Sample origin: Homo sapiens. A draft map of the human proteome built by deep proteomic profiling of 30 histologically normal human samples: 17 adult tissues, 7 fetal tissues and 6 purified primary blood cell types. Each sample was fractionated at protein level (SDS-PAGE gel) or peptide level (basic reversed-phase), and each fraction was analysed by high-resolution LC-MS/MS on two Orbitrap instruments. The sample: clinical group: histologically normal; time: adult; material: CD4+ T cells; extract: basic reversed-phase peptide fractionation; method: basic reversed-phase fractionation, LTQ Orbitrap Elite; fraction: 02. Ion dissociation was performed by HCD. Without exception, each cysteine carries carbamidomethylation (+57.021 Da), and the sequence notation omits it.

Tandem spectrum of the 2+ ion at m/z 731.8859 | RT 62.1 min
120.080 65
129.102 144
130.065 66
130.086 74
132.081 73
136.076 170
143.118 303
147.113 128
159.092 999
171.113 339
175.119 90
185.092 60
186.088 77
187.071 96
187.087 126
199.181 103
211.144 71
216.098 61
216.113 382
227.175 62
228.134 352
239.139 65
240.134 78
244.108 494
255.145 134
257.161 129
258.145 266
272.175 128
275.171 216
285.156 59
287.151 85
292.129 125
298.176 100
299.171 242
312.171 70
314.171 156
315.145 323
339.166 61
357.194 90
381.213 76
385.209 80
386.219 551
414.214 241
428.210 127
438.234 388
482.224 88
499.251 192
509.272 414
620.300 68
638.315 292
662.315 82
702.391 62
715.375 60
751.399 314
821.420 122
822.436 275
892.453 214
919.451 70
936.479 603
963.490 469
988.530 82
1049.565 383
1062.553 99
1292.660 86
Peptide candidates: {"VAGWINALEAYQK": "99%"}
PTMs: none; Calculated monoisotopic mass: 1461.7616 Da; Precursor error: -3.0 ppm; Share of listed intensity explained: 73%; Protein match: Cytosolic non-specific dipeptidase (CNDP2, Q96KP4); Neutral mass: 1461.757 Da; Residues the ladder does not order: V1-A2
Ions assigned: W immonium (159.09); y8+ (936.48); a4+ (386.22); internal GW (244.11); y4+ (509.27); y3+ (438.23); y9+ (1049.57); internal GW-CO (216.11); b3+ (228.13); b2+ (171.11); internal AGW (315.15); y6+ (751.40); a2+ (143.12); y5+ (638.32); y7+ (822.44); y2-NH3+ (258.15); internal INA (299.17); b4+ (414.21); y2+ (275.17); Y immonium (136.08); internal ALE (314.17); y1-H2O+ (129.10); y2-H2O+ (257.16); y1+ (147.11); internal YQ (292.13); internal GWI (357.19); y11+ (1292.66); internal ALEA (385.21); internal NA (186.09); y1-NH3+ (130.09); y8-NH3+ (919.45); y5-H2O+ (620.30)